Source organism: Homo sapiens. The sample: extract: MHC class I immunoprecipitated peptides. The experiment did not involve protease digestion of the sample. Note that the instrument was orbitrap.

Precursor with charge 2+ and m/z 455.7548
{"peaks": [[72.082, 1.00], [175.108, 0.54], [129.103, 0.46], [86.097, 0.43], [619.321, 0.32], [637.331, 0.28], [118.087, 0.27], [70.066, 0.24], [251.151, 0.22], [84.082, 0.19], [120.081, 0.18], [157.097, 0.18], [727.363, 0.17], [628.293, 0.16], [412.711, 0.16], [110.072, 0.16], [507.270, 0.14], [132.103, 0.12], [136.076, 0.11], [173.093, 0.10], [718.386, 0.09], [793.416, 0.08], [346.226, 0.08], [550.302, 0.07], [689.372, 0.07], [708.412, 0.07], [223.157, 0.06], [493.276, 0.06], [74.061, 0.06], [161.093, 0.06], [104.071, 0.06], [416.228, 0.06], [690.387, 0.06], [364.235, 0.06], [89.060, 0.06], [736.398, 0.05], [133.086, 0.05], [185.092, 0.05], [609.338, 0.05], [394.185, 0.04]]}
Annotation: y1 = 118.09 | y2 = 175.11 | b2 = 251.15 | b3 = 364.24 | b4 = 493.28 | b5 = 550.30 | b6 = 637.33 | b7 = 736.40 | b8 = 793.42 | y2-H2O = 157.10 | b3-H2O = 346.23 | b6-H2O = 619.32 | b7-H2O = 718.39 | a2 = 223.16 | a6 = 609.34 | imm(V) = 72.08 | imm(L/I) = 86.10 | imm(H) = 110.07
Candidate: HLLEGSVGV (confidence 99%)
Formula: C40H67N11O13 | Theoretical neutral mass: 909.4920 Da | Precursor error: +3.4 ppm | Cleavages seen: 7 of 8 | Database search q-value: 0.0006 | From protein: ATP-binding cassette sub-family C member 11 (ABCC11, Q96J66) | Neutral mass: 909.495 Da | Residues whose order the peaks leave open: H1-L2